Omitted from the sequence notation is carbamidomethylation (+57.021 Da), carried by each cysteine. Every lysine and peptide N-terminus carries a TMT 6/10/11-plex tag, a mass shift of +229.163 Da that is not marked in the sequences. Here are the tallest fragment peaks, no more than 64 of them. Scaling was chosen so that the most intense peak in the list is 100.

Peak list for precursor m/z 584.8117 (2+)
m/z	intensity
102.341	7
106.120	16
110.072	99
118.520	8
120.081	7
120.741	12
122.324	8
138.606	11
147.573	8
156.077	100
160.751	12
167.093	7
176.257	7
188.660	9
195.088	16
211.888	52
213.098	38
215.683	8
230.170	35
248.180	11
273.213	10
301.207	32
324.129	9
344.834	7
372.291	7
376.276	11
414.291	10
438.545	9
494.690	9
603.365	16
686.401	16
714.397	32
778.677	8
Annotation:
m/z 156.077: y1
m/z 213.098: y2
m/z 301.207: b1
m/z 414.291: b2
m/z 714.397: b5
m/z 195.088: y2-H2O
m/z 324.129: y3-H2O
m/z 273.213: a1
m/z 686.401: a5
m/z 110.072: Imm-H
m/z 230.170: whole tag
Peptide call: ALGDQLEGH
Confidence in the match: 0.99
PTMs: only the fixed ones; Chemical formula: C47[13C]4H82N13[15N]O17; Calculated monoisotopic mass: 1167.6087 Da; Precursor mass error: +0.1 ppm; Share of listed intensity explained: 61%; Cleavages seen: 5 of 8; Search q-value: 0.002; Neutral mass: 1167.609 Da; Termini: one end was not made by the enzyme; Residues whose order the peaks leave open: G3-Q5, L6-E7

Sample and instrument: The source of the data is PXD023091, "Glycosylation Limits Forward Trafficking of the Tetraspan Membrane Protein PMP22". The sample comes from Homo sapiens. Experimental condition: strain: HEK293; material: cell lysate; treatment: anti-myc co-immunoprecipitation (PMP22 bait); extract: anti-myc immunoprecipitate; method: TMT 6-plex, MudPIT LC-MS/MS. Proteins were digested with trypsin. Spectra were acquired by HCD fragmentation.